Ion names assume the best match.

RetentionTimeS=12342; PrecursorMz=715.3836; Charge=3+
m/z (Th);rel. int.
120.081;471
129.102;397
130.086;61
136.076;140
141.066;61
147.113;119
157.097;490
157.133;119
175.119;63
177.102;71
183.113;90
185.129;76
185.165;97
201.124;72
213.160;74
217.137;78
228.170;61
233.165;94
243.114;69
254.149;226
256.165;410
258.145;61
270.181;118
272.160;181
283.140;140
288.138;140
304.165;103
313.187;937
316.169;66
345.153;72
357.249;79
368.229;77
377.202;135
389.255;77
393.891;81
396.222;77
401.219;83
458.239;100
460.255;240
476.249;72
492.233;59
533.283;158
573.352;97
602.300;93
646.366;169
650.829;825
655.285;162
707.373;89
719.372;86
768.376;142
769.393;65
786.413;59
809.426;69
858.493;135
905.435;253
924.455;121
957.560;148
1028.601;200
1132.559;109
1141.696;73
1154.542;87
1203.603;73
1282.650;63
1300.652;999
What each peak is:
147.113 y1 +K
377.202 y3 +TE
492.233 y4 +D
768.376 y6 +IY
905.435 y7 +H
1132.559 y9 +NI
1203.603 y10 +A
602.300 y10++
1300.652 y11 +P
650.829 y11++
707.373 y12++ +I
786.413 y14++ +SA
157.097 b1 +[Carbamyl]-L
256.165 b2 +V
313.187 b3 +G
460.255 b4 +F
130.086 y1-NH3
258.145 y2-H2O
1282.650 y11-H2O
129.102 a1
228.170 a2
157.133 int(AI-CO)
183.113 int(IS-H2O)
185.129 int(AI)
201.124 int(IS)
254.149 int(ISA-H2O)
272.160 int(ISA)
283.140 int(PAN)
304.165 int(VGF)
396.222 int(IPAN)
533.283 int(PANIH)
646.366 int(PANIHI)
120.081 imm. F
136.076 imm. Y
Likeliest peptide: [Carbamyl]-LVGFISAIPANIHIYDTEK (0.99)
PTMs: carbamylation on the N-terminus; Calculated monoisotopic mass: 2143.1314 Da; Species: Homo sapiens; Precursor neutral mass: 2143.129 Da

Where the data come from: The sample material stems from Homo sapiens. The sample: run type: fraction series; strain: HEK293; material: cells; dose: 250 µg peptide; fraction: 03. Cleaved with trypsin. Precursors were fragmented using HCD.